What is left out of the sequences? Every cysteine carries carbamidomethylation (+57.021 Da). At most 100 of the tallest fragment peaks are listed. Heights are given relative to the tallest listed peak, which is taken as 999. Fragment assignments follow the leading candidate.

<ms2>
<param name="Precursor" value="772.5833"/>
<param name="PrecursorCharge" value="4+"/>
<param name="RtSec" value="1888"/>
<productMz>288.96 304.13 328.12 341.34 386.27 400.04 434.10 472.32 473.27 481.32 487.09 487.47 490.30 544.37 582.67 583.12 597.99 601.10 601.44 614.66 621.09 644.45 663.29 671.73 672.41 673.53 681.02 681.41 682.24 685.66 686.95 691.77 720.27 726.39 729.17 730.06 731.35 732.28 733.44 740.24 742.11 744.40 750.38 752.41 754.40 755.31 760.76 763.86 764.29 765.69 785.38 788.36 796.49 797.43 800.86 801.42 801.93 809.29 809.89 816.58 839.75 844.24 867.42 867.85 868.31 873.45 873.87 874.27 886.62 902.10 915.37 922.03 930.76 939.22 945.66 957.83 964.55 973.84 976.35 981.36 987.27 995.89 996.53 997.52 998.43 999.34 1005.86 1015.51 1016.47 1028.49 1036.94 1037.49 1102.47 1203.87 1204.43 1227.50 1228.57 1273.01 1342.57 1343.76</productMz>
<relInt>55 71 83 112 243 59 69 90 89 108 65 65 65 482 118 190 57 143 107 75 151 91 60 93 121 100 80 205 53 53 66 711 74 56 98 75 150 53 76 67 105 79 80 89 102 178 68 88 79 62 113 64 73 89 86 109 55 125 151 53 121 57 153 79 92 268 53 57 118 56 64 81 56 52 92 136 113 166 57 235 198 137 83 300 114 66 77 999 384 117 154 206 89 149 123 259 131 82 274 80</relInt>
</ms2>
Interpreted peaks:
mz,ion
341.34,y(7)^2
386.27,y(4)
544.37,y(6)
582.67,y(17)^3 or b(17)^3
671.73,b(14)^2 or y(14)^2
681.41,y(7)
682.24,y(7)+i
691.77,y(20)^3
785.38,b(9)
796.49,y(8)
809.29,y(16)^2
867.42,y(9)
873.45,y(17)^2 or b(17)^2
902.10,b(18)^2
995.89,b(20)^2
996.53,y(10)
997.52,b(11)-18
1015.51,b(11)
1016.47,b(11)+i
1036.94,y(20)^2
1227.50,b(13)
1228.57,y(12)
1273.01,y(25)^2 or b(25)^2
1342.57,y(14) or b(14)
Interpretation: KGSAEAGPSTEPDDKCDGGMTEADHGTPAAK
Certainty: confident, 99%
Modifications: only the fixed ones; Intensity explained: 44%; Backbone bonds with an ion: 13 of 30; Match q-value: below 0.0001; Species: Prymnesium parvum

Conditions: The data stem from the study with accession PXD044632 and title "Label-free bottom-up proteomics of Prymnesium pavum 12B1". The sample is from Prymnesium parvum. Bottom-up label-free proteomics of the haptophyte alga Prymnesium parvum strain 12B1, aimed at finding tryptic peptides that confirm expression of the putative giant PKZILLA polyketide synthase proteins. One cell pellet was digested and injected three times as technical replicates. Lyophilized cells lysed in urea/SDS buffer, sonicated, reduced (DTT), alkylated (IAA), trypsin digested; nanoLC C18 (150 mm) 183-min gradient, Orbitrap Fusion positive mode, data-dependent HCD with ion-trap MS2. Sample details: strain: 12B1; material: lyophilized cell pellet; extract: tryptic peptides (urea/SDS lysate). The digesting enzyme was trypsin. For these measurements the instrument was Orbitrap Fusion and fragmentation was done by CID. Fragment tolerance: 0.5 m/z.